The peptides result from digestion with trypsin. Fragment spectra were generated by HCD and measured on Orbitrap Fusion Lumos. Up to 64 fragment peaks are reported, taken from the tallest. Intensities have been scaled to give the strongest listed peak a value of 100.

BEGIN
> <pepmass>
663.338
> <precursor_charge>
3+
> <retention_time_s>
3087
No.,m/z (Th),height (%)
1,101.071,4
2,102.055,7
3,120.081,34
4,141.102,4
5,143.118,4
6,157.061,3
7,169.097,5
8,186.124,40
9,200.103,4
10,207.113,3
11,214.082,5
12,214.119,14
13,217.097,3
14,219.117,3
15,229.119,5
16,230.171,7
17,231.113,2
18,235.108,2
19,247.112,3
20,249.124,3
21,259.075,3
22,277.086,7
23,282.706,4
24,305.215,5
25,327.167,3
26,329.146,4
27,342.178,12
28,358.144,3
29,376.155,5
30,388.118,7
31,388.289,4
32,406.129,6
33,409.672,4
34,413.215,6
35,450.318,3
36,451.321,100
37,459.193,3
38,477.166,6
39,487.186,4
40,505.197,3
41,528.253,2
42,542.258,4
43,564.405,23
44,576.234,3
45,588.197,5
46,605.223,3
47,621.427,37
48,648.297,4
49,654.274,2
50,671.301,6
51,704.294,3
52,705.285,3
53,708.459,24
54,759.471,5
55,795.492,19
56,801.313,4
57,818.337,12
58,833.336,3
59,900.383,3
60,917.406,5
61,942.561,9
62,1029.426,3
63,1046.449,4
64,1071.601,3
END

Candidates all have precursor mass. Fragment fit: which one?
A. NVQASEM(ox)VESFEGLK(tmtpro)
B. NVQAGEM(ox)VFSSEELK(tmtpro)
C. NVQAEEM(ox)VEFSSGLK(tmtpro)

Choose C, NVQAEEM(ox)VEFSSGLK(tmtpro). The number of matched b and y ions is 7 for A, 6 for B and 16 for C.

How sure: very strong
Fragment matches:
451.321 → y1
564.405 → y2
282.706 → y2(2+)
621.427 → y3
708.459 → y4
795.492 → y5
942.561 → y6
1071.601 → y7
214.119 → b2
342.178 → b3
413.215 → b4
542.258 → b5
671.301 → b6
818.337 → b7
917.406 → b8
1046.449 → b9
654.274 → b6-NH3
801.313 → b7-NH3
900.383 → b8-NH3
1029.426 → b9-NH3
186.124 → a2
200.103 → internal QA
207.113 → internal FS-CO
217.097 → internal FS-H2O
219.117 → internal M(ox)V-CO
229.119 → internal VE
235.108 → internal FS
247.112 → internal M(ox)V
259.075 → internal EM(ox)-H2O
277.086 → internal EM(ox)
329.146 → internal QAE
358.144 → internal EM(ox)V-H2O
376.155 → internal EM(ox)V
388.118 → internal EEM(ox)-H2O
406.129 → internal EEM(ox)
477.166 → internal AEEM(ox)
505.197 → internal EEM(ox)V
101.071 → imm. Q
102.055 → imm. E
120.081 → imm. F
305.215 → tag ion